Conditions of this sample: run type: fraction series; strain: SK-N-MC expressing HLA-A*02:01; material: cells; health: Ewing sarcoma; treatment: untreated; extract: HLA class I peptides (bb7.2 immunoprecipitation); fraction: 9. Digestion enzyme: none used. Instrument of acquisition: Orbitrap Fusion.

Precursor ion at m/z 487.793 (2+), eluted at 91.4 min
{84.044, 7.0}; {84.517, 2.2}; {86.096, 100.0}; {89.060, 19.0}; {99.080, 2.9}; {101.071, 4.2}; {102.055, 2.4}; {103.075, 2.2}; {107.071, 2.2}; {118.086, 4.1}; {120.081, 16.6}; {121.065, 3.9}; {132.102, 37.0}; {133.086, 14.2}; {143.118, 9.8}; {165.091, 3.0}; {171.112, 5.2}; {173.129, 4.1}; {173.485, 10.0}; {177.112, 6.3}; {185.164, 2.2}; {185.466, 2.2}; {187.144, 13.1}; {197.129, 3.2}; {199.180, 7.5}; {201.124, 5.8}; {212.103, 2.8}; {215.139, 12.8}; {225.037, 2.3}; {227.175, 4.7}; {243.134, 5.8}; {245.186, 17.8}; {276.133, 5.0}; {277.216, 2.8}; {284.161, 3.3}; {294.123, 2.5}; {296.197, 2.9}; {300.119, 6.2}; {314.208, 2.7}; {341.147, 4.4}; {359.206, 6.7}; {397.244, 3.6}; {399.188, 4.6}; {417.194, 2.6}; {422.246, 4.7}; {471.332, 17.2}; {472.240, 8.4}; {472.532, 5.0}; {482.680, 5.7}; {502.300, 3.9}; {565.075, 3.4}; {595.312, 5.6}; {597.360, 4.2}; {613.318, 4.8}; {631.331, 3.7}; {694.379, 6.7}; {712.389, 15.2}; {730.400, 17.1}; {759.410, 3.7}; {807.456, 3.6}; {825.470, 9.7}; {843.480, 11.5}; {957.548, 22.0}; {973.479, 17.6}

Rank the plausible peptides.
{"TLVSETVLL": 0.98}

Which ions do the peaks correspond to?
y1 (132.102); y2 (245.186); b2 (215.139); b3 (314.208); b6 (631.331); b7 (730.400); b8 (843.480); y2-H2O (227.175); b2-H2O (197.129); b3-H2O (296.197); b6-H2O (613.318); b7-H2O (712.389); b8-H2O (825.470); a2 (187.144); int(TV-CO) (173.129); int(TV) (201.124); imm. E-H2O (84.044); imm. L/I (86.096); imm. E (102.055)

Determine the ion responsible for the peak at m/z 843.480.
m/z 843.480 represents b8, namely the first 8 residues (TLVSETVL), charge 1+.

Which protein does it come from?
DNA endonuclease RBBP8 (RBBP8, Q99708), residues 693 to 701.